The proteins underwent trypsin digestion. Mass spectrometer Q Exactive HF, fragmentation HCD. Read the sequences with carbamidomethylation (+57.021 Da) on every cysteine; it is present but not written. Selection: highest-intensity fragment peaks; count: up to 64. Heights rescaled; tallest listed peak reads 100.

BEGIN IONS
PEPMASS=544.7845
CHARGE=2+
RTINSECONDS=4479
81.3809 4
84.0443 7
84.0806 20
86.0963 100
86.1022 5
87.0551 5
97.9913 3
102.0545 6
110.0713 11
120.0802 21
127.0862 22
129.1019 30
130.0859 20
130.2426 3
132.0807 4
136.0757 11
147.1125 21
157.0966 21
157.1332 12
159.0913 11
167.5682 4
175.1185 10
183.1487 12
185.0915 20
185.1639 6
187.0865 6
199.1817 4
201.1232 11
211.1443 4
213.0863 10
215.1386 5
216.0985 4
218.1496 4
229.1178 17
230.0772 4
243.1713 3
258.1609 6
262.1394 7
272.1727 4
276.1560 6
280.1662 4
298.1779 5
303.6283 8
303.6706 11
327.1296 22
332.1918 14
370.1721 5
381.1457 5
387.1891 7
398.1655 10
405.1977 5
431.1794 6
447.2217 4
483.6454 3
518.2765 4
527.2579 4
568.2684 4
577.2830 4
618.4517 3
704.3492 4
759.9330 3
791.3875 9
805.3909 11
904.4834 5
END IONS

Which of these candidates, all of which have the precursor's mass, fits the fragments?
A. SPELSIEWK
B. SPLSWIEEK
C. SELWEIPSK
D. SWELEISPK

SPLSWIEEK, listed as B. Matched b and y ions: 3 for A, 9 for B, 1 for C and 1 for D.

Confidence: 99%
Explained peaks: imm. L/I 86.0963, y1-H2O 129.1019, y1 147.1125, a2 157.0966, imm. K-NH3 84.0806, y1-NH3 130.0859, b2 185.0915, imm. W 159.0913, y6 791.3875, y3-H2O 387.1891, imm. E-H2O 84.0443, y2 276.1560, imm. E 102.0545, b3 298.1779, y3 405.1977, y7 904.4834, b3-H2O 280.1662, y4 518.2765, y5 704.3492